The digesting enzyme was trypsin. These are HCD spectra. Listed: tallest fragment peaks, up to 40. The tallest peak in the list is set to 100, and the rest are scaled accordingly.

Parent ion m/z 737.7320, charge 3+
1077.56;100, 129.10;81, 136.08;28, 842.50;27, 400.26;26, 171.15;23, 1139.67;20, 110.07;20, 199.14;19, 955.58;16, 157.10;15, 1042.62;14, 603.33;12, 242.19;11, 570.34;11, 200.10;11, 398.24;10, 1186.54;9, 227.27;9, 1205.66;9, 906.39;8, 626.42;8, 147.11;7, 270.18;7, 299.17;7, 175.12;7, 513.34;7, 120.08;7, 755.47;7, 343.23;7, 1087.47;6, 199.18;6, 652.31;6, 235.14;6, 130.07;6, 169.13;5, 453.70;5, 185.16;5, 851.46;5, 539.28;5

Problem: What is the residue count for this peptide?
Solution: Number of residues: 22.

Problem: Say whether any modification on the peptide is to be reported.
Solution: Modifications to report: none.

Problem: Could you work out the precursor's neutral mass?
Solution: The value is 2210.174 Da, the product of (m/z − 1.00728) and 3.

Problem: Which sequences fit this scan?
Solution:
1. VVAQVTGMGDNPSLSELIGPVK: 0.99

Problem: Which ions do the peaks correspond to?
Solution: {"147.11": "y1 +K", "343.23": "y3 +PV", "400.26": "y4 +G", "513.34": "y5 +I", "626.42": "y6 +L", "755.47": "y7 +E", "842.50": "y8 +S", "955.58": "y9 +L", "1042.62": "y10 +S", "1139.67": "y11 +P", "570.34": "y11 2+", "199.14": "b2 +VV", "270.18": "b3 +A", "398.24": "b4 +Q", "129.10": "y1-H2O", "171.15": "a2", "242.19": "a3", "299.17": "VAQ internal"}

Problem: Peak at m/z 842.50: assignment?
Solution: That's y8 at m/z 842.50, in other words the last 8 residues (SELIGPVK), charge 1+.

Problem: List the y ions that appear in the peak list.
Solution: y1, y3, y4, y5, y6, y7, y8, y9, y10 and y11.

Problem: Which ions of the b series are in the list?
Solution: b2, b3 and b4.